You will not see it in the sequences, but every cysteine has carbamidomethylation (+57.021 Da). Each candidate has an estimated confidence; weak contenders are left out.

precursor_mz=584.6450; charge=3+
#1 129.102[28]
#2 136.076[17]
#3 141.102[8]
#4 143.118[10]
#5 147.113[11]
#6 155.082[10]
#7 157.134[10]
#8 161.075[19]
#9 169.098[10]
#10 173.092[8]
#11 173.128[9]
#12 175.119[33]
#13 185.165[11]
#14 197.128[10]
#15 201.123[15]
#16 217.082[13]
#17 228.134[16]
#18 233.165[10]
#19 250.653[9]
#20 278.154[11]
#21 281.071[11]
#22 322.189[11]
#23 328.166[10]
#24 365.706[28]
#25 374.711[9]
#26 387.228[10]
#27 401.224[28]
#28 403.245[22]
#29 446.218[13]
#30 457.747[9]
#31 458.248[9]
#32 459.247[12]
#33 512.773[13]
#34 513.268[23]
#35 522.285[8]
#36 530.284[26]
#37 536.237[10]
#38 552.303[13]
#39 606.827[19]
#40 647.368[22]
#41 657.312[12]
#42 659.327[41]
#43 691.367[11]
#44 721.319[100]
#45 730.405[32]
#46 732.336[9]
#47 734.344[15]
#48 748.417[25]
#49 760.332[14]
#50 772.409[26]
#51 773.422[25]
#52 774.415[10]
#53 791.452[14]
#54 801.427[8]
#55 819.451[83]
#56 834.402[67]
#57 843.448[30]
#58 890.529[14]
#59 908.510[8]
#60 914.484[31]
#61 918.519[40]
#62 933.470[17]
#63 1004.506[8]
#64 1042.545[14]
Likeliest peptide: RVFPFTAVIGQEEMK
Probability: 0.99
Theoretical neutral mass: 1750.9076 Da; Precursor error: +3.2 ppm; Explained intensity: 48%; Cleavages seen: 10 of 14; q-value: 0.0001; Neutral mass: 1750.913 Da; Stretches of unproven order: R1-F3, G10-Q11
Fragment assignments: y1-18 129.102 | y1 147.113 | internal TA-18 155.082 | internal TA 173.092 | b4(2+) 250.653 | y2 278.154 | b6-18(2+) 365.706 | b6(2+) 374.711 | b7-18(2+) 401.224 | b3 403.245 | y4 536.237 | b5 647.368 | y6 721.319 | b6-18 730.405 | b6 748.417 | a7 791.452 | b7 819.451 | y7 834.402 | a8 890.529 | b8 918.519 | y8 933.470 | y9 1004.506

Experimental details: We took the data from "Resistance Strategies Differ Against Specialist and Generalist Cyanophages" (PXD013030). Conditions of this sample: organism: Synechococcus; treatment: cyanophage infection. Enzyme: trypsin. For these measurements the instrument was Q Exactive and fragmentation was done by HCD.